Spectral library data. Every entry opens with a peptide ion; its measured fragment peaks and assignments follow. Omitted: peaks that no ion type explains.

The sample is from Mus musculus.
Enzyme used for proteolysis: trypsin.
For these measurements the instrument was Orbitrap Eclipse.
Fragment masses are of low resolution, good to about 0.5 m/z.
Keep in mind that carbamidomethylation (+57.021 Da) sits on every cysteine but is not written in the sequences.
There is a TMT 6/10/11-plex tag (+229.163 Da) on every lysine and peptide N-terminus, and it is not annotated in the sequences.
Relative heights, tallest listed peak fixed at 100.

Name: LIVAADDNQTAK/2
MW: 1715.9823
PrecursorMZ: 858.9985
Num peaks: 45
315.3 46 a1
343.3 100 b1
376.3 40 y1
377.3 2 y1 iso1
428.4 21 a2
447.3 29 y2
448.2 2 y2 iso1
456.4 90 b2
457.4 6 b2 iso1
527.4 11 a3
548.3 24 y3
549.4 3 y3 iso1
555.4 59 b3
556.4 5 b3 iso1
598.5 5 a4
626.5 38 b4
659.5 5 y4-NH3
676.4 13 y4
697.6 15 b5
773.5 6 y5-NH3
790.5 25 y5
791.4 3 y5 iso1
812.6 17 b6
888.4 3 y6-NH3
905.5 18 y6
927.6 22 b7
1013.7 3 a8
1020.6 17 y7
1021.6 2 y7 iso1
1041.7 9 b8
1091.5 17 y8
1092.5 3 y8 iso1
1141.6 3 a9
1145.6 3 y9-NH3
1162.7 30 y9
1169.6 6 b9
1243.7 3 y10-H2O
1252.7 3 b10-H2O
1261.6 16 y10
1262.6 5 y10 iso1
1270.6 4 b10
1323.7 3 b11-H2O
1341.8 4 b11
1374.7 12 y11
1375.8 2 y11 iso1
P(correct): 0.99

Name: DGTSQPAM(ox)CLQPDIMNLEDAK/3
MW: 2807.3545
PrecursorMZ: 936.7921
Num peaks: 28
345.2 7 b1
376.3 26 y1
447.5 47 y2
448.6 12 y2 iso1
503.3 15 b3
562.2 34 y3
563.3 11 y3 iso1
590.3 18 b4
688.4 13 y10++
690.3 14 a5
691.4 41 y4
692.4 15 y4 iso1
700.3 11 b5-H2O
718.3 100 b5
719.4 51 b5 iso1
804.5 7 y5
805.6 4 y5 iso1
858.4 11 a7
886.4 18 b7
918.6 14 y6
919.5 9 y6 iso1
1033.6 5 b8
1049.5 13 y7
1162.6 10 y8
1193.5 7 b9
1260.6 5 y9-NH3
1261.7 4 y9-NH3 iso1
1374.6 10 y10
P(correct): 0.99